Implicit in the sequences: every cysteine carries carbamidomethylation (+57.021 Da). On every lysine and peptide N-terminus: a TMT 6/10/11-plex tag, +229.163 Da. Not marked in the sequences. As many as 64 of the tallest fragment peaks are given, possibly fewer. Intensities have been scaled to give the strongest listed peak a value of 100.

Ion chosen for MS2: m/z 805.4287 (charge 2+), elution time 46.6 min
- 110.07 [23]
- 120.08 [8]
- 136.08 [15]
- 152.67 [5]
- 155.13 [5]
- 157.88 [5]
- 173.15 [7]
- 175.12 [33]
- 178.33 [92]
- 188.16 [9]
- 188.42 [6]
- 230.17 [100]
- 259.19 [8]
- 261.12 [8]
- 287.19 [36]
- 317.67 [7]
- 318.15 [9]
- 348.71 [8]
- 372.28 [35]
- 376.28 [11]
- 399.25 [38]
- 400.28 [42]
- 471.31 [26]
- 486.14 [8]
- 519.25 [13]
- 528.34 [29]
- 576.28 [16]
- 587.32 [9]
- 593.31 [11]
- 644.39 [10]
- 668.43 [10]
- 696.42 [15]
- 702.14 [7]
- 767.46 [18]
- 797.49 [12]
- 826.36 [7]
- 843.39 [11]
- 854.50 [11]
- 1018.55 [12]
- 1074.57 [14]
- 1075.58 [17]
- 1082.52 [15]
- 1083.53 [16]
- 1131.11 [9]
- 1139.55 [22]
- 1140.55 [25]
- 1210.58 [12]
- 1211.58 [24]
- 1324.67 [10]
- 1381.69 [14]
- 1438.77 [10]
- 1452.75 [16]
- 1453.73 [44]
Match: GLAGPAASYGPYTR
Confidence in the match: 99%
Monoisotopic mass: 1608.8463 Da
Precursor mass error: -2.1 ppm
Cleavages seen: 10 of 13
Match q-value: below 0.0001
Protein: Forkhead box protein L2 (FOXL2, P58012)
Organism: Homo sapiens
Neutral mass: 1608.843 Da
Peak identities:
- 110.07 [23] unassigned
- 120.08 [8] unassigned
- 136.08 [15] Y immonium
- 152.67 [5] unassigned
- 155.13 [5] unassigned
- 157.88 [5] unassigned
- 173.15 [7] unassigned
- 175.12 [33] y1
- 178.33 [92] unassigned
- 188.16 [9] unassigned
- 188.42 [6] unassigned
- 230.17 [100] cleaved tag
- 259.19 [8] a1
- 261.12 [8] unassigned
- 287.19 [36] b1
- 317.67 [7] unassigned
- 318.15 [9] internal YGP
- 348.71 [8] unassigned
- 372.28 [35] a2
- 376.28 [11] unassigned
- 399.25 [38] unassigned
- 400.28 [42] b2
- 471.31 [26] b3
- 486.14 [8] unassigned
- 519.25 [13] y4-NH3
- 528.34 [29] b4
- 576.28 [16] y5-NH3
- 587.32 [9] unassigned
- 593.31 [11] y5
- 644.39 [10] unassigned
- 668.43 [10] a6
- 696.42 [15] b6
- 702.14 [7] unassigned
- 767.46 [18] b7
- 797.49 [12] unassigned
- 826.36 [7] y7-NH3
- 843.39 [11] y7
- 854.50 [11] b8
- 1018.55 [12] unassigned
- 1074.57 [14] b10
- 1075.58 [17] b10 isotope
- 1082.52 [15] y10
- 1083.53 [16] y10 isotope
- 1131.11 [9] unassigned
- 1139.55 [22] y11
- 1140.55 [25] y11 isotope
- 1210.58 [12] y12
- 1211.58 [24] unassigned
- 1324.67 [10] unassigned
- 1381.69 [14] unassigned
- 1438.77 [10] unassigned
- 1452.75 [16] unassigned
- 1453.73 [44] unassigned

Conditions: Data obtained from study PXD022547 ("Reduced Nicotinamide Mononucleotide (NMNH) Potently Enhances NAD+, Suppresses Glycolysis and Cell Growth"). Source species: Homo sapiens. The enzyme used for digestion was trypsin. Fragmentation: HCD; instrument: Orbitrap Fusion Lumos.